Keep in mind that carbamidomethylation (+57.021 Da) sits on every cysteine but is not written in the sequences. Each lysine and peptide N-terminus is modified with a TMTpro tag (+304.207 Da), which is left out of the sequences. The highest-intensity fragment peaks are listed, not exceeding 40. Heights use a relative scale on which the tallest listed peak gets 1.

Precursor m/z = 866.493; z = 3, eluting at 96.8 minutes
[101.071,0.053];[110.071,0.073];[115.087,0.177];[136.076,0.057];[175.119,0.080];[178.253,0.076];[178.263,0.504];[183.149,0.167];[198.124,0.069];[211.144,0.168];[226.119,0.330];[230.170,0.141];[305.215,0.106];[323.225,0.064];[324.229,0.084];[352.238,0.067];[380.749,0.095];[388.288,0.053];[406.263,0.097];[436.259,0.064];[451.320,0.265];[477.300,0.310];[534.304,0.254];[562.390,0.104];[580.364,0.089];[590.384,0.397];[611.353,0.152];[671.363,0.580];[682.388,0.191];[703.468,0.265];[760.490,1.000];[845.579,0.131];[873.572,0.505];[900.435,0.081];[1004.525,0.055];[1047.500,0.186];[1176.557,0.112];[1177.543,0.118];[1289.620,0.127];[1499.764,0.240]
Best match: TAILGLPQPLLEFNDHPVYR
Certainty: 0.90
Theoretical neutral mass: 2596.4338 Da
Explained intensity: 72%
Bond coverage: 13 of 19
From protein: Exportin-5 (Xpo5, Q924C1)
Species: Mus musculus
Precursor neutral mass: 2596.457 Da
Residues the ladder does not order: P7-Q8, P9-L10, L11-E12, N14-D15, P17-Y19
Fragment assignments: 760.490 (b(5)+), 671.363 (y(5)+), 873.572 (b(6)+), 590.384 (b(3)+), 226.119 (internal PQ), 477.300 (b(2)+), 703.468 (b(4)+), 534.304 (y(4)+), 1499.764 (y(12)+), 1047.500 (y(8)+), 211.144 (internal LP), 183.149 (internal LP-CO), 845.579 (a(6)+), 1289.620 (y(10)+), 305.215 (whole tag), 562.390 (a(3)+), 406.263 (b(1)+), 324.229 (internal PLL), 900.435 (y(7)+), 175.119 (y(1)+), 110.071 (immonium H), 198.124 (internal PQ-CO), 436.259 (internal LPQP), 136.076 (immonium Y), 101.071 (immonium Q)

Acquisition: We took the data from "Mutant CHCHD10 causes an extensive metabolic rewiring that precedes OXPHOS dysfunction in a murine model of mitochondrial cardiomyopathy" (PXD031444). The sample is from Mus musculus. Conditions of this sample: material: heart. The digesting enzyme was trypsin. The instrument was Orbitrap Fusion Lumos, and the fragmentation method was HCD.